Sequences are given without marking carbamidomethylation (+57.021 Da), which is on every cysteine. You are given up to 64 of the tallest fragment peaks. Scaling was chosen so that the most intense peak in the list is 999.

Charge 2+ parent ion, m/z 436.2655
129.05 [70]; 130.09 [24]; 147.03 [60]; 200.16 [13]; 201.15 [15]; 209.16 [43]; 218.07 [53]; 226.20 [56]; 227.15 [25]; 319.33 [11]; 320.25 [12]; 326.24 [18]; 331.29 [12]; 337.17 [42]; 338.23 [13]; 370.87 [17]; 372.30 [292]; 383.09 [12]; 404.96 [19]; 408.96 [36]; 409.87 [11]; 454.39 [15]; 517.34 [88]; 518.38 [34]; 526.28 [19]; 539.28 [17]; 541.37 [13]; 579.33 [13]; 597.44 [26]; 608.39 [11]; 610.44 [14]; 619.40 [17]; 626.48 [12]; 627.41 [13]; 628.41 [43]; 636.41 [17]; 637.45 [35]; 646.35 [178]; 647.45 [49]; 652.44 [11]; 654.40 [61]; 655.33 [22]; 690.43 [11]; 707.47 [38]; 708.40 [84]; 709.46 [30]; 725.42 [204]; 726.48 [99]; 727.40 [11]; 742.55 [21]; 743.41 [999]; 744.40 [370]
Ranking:
- KPEVSLAK 0.99
Modified residues: none
Chemical formula: C39H70N10O12
Measured neutral mass: 870.516 Da
Fragment ions: y7 743.41; y7+i 744.40; y7²⁺ 372.30; b7 725.42; y6 646.35; b7+i 726.48; y5 517.34; b7-NH3 708.40; y1-H2O 129.05; b6 654.40; y1 147.03; b2 226.20; y2 218.07; y6+i 647.45; b2-NH3 209.16; y6-H2O 628.41; b3-H2O 337.17; b7-H2O 707.47; b6-NH3 637.45; y5+i 518.38; b7-NH3+i 709.46; b6+i 655.33

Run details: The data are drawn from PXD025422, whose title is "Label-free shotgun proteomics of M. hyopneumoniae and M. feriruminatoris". Organisms in this study: Mesomycoplasma hyopneumoniae 232 and Mycoplasma feriruminatoris. The sample: strain: 232; material: cells; medium: Hayflick medium without glucose with 0.5% sodium pyruvate; time: 48 h growth. Protease for the digest: trypsin. Tandem mass spectra were obtained on LTQ Orbitrap Velos by means of CID fragmentation. Fragment m/z values are accurate only to about 0.5.